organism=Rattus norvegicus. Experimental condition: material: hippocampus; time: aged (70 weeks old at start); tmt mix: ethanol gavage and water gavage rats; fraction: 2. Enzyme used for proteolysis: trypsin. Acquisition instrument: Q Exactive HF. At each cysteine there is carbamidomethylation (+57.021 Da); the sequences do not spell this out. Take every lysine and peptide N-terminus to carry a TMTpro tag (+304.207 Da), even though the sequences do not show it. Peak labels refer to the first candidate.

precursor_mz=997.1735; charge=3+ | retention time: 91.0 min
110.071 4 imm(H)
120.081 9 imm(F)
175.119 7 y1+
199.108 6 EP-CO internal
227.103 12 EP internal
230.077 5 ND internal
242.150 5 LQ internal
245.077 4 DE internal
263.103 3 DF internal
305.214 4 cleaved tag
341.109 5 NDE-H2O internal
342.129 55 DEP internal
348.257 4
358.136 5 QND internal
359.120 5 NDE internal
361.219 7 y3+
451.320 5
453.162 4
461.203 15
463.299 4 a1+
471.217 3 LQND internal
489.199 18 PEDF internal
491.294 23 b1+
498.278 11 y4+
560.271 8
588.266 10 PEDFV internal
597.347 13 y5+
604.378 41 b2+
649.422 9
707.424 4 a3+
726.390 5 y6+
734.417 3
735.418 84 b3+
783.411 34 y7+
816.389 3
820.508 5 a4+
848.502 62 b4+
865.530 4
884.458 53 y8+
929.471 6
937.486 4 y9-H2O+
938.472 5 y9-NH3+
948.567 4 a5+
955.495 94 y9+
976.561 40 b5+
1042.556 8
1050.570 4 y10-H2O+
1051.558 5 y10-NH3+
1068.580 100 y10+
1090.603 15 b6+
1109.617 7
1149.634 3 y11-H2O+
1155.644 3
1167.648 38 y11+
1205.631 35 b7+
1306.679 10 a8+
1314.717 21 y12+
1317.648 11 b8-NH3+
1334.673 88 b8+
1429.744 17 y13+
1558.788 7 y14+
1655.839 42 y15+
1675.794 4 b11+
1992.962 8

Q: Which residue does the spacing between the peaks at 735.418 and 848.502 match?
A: The peaks are 113.084 apart, matching leucine or isoleucine (L/I) with residue mass 113.084.

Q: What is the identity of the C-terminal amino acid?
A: Arginine (R).

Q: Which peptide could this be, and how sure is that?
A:
1. WLMLQNDEPEDFVIATGEVHSVR, secure

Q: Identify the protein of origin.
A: GDP-mannose 4,6 dehydratase (Gmds, F7FFK9), residues 260 to 282.

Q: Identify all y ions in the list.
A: y1, y3, y4, y5, y6, y7, y8, y9, y10, y11, y12, y13, y14 and y15.

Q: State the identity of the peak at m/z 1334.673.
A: Ion: b8+. m/z: 1334.673. Corresponds to the first 8 residues (WLMLQNDE), charge 1+.

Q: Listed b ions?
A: b1, b2, b3, b4, b5, b6, b7, b8 and b11.